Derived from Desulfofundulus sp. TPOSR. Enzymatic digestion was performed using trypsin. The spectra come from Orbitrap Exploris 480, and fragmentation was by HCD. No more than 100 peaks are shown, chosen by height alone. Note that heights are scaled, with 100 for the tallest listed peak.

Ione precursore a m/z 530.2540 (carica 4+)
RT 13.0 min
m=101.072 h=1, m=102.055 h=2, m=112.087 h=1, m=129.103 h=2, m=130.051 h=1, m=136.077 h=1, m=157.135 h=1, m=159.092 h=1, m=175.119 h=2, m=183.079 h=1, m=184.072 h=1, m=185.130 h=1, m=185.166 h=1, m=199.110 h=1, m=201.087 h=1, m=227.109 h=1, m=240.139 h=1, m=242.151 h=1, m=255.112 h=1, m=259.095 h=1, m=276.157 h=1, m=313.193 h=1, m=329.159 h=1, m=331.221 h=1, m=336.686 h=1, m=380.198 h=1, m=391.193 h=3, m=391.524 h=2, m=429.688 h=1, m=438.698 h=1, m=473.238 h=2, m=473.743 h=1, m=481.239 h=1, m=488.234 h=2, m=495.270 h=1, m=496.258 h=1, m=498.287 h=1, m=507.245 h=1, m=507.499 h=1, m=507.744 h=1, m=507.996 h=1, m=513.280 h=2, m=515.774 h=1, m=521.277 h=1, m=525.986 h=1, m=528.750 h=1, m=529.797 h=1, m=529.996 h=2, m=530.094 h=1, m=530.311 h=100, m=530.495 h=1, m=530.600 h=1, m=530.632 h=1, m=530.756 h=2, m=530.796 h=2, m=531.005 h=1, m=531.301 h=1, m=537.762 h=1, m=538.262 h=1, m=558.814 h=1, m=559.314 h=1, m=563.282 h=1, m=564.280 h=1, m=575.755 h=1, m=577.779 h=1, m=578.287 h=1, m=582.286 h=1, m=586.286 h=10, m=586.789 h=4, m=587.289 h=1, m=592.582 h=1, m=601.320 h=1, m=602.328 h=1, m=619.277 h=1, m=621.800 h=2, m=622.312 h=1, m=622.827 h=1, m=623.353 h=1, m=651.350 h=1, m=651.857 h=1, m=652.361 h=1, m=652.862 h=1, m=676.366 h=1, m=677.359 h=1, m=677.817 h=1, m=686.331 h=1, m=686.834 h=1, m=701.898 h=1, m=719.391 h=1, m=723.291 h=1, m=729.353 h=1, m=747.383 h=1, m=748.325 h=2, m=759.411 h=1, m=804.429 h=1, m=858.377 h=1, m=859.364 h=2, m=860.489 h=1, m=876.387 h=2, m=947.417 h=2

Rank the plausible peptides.
#1 EAKSTTEEAPEWGNQERR [0.99]

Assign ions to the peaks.
586.286: y9++; 586.789: y9++ isotope; 391.193: y9+++; 473.238: y7++; 175.119: y1; 102.055: a1; 391.524: y9+++ isotope; 859.364: b8-NH3; 621.800: y10++; 537.762: y8++; 587.289: y9++ 2nd isotope; 686.331: y11++; 686.834: y11++ isotope; 473.743: y7++ isotope; 101.072: imm(Q); 538.262: y8++ isotope; 677.817: y11-NH3++; 438.698: b8++; 201.087: b2; 380.198: y6++; 331.221: y2; 112.087: imm(R-NH3); 159.092: imm(W); 259.095: int. EE; 183.079: b2-H2O